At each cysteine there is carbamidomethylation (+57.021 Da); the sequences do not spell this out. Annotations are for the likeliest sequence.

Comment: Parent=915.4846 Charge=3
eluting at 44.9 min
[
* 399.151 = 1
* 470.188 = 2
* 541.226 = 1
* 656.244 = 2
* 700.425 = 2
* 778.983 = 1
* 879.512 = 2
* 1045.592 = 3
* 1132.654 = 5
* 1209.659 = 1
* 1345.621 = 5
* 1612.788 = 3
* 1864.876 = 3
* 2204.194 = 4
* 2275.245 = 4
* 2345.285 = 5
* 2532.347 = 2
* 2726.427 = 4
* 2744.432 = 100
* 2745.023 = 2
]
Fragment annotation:
| m/z | ion |
|---|---|
| 879.51 | y7 |
| 1132.65 | y10 +PGV |
| 700.43 | y13^2 +PGL |
| 2204.19 | y19 |
| 2275.25 | y20 +A |
| 2532.35 | y23 +DAA |
| 399.15 | b4 |
| 470.19 | b5 +A |
| 541.23 | b6 +A |
| 656.24 | b7 +D |
| 1345.62 | b12 |
| 1612.79 | b15 +PGL |
| 2744.43 | precursor |
Putative peptide: PDDAAADCLFLRPGLPGVPPFLLHR (0.90)
Modified residues: only the fixed ones | Mass error: +1.9 ppm | Protein: Putative hydrolase DDAH2 (DDAH2, O95865) | Precursor neutral mass: 2743.432 Da | Cleavage: one end was not made by the enzyme

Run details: The sample is from Homo sapiens. Enzyme used for proteolysis: trypsin. Analysis was carried out on maXis.